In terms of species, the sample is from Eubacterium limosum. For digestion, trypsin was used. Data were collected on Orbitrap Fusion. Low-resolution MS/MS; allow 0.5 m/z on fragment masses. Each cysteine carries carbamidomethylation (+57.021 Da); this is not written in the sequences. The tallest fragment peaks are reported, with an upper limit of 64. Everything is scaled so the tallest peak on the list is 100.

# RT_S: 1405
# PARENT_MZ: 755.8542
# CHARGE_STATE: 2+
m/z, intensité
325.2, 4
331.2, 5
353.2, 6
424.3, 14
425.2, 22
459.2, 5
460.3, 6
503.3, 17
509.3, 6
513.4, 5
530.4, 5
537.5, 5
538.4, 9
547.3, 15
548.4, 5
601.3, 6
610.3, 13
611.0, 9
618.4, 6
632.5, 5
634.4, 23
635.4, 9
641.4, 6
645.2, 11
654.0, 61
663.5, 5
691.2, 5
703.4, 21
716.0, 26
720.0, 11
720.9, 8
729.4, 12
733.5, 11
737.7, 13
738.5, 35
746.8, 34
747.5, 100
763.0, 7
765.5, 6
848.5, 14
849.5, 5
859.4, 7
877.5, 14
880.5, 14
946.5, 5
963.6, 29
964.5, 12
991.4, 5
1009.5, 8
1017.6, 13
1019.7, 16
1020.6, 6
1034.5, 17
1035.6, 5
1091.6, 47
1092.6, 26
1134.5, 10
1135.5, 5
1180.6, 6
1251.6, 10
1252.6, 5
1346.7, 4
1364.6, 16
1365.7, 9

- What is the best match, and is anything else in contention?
  GFSQGADDVSSEAIK, confident, 99%

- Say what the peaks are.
  y3 331.2
b5-H2O 459.2
y4 460.3
y5 547.3
y5 M+1 548.4
y12-H2O^2 601.3
y12^2 610.3
y6 634.4
y6 M+1 635.4
y13^2 654.0
y7 733.5
prec-H2O^2 746.8
y8 848.5
b9-H2O 859.4
b9 877.5
y9 963.6
y10 1034.5
y10 M+1 1035.6
y11 1091.6
y11 M+1 1092.6
b12 1180.6
b13 1251.6
b13 M+1 1252.6
b14-H2O 1346.7
b14 1364.6
b14 M+1 1365.7

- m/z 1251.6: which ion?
  The peak at m/z 1251.6 belongs to b13, i.e. the first 13 residues (GFSQGADDVSSEA), charge 1+.